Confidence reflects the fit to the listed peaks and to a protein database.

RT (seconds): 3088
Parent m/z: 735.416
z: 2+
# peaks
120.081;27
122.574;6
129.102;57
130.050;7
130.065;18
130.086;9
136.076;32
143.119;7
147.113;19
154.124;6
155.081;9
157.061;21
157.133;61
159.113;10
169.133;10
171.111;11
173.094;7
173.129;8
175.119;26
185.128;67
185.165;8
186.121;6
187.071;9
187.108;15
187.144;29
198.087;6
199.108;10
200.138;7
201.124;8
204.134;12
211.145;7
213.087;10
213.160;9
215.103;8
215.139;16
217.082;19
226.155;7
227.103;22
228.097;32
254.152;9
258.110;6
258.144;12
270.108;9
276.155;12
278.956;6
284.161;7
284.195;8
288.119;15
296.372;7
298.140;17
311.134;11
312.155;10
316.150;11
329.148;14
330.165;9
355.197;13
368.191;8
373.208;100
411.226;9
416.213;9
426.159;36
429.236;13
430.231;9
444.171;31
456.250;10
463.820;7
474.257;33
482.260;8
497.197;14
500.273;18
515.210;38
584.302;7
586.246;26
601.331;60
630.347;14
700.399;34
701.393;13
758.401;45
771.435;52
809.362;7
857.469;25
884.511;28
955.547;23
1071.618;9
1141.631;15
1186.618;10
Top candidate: ALVDTLVGAGVTPEK [very high, 99%]
Mods: none
Calculated mass: 1468.8137 Da
Cleavages seen: 12 of 14
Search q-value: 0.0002
Measured neutral mass: 1468.817 Da
Fragment ions:
ion	m/z
y1	147.11
y2	276.16
y3	373.21
y4	474.26
y6	630.35
y7	701.39
y8	758.40
y9	857.47
y9^2+	429.24
y11	1071.62
y12	1186.62
b2	185.13
b3	284.20
b5	500.27
y1-H2O	129.10
y1-NH3	130.09
y2-H2O	258.14
y3-H2O	355.20
y4-H2O	456.25
b5-H2O	482.26
a2	157.13
int(VDT-H2O)	298.14
int(DTL-H2O)	312.16
int(VDT)	316.15
int(DTL)	330.17

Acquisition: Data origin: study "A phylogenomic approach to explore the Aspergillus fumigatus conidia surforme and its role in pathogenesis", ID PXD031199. Trypsin shaving of the conidial surface of four Aspergillus species (A. fumigatus, A. fischeri, A. oerlinghausenensis, A. lentulus) in resting and swollen (4 h germinated) conidia. The aim is to find surface proteins unique to A. fumigatus. Three biological replicates per species. Sample details: material: conidial surface peptides (trypsin shaving); medium: potato dextrose agar. Proteins were cut into peptides with trypsin. Run on Q Exactive HF.